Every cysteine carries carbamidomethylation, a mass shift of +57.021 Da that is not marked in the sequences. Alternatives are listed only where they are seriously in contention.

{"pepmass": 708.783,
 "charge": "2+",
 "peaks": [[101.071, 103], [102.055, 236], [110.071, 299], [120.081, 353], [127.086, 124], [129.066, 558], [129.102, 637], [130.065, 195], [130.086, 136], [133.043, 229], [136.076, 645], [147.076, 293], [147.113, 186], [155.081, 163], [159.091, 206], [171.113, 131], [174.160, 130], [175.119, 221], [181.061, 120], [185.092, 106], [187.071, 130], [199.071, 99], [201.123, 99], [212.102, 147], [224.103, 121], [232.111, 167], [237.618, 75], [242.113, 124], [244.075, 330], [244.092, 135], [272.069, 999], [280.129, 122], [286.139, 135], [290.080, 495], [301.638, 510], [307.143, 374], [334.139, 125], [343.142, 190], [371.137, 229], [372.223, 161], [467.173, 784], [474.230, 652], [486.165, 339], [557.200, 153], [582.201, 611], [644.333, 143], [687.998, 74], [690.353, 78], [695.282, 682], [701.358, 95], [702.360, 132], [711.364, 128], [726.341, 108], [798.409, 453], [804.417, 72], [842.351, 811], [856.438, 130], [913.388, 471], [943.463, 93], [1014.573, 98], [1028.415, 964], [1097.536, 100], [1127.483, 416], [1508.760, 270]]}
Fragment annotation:
  147.113 y(1) +K
  307.143 y(2) +C
  467.173 y(3) +C
  582.201 y(4) +D
  695.282 y(5) +L
  842.351 y(6) +F
  913.388 y(7) +A
  1028.415 y(8) +D
  1127.483 y(9) +V
  290.080 b(2) +EC
  129.102 y(1)-18
  130.086 y(1)-17
  272.069 b(2)-18
  371.137 b(3)-18
  486.165 b(4)-18
  557.200 b(5)-18
  102.055 a(1)
  187.071 internal DA
  286.139 internal VDA
  334.139 internal DAF
  120.081 imm F
  133.043 imm C(cam)
Suggested sequence: ECVDAFLDCCK, 99%
Mods: only the fixed ones | Formula: C57H89N15O21S3 | Matched intensity: 54% | Cleavages seen: 9 of 10 | Order not shown by the fragments: E1-C2

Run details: The sample was taken from Xenopus laevis. The sample: material: calvaria bone (frontoparietal); time: stage NF60 (metamorphic tadpole). The protein sample was treated with trypsin for digestion. Run on Q Exactive HF-X. Fragment m/z values are singly charged equivalents where a charge could be assigned, and as recorded otherwise.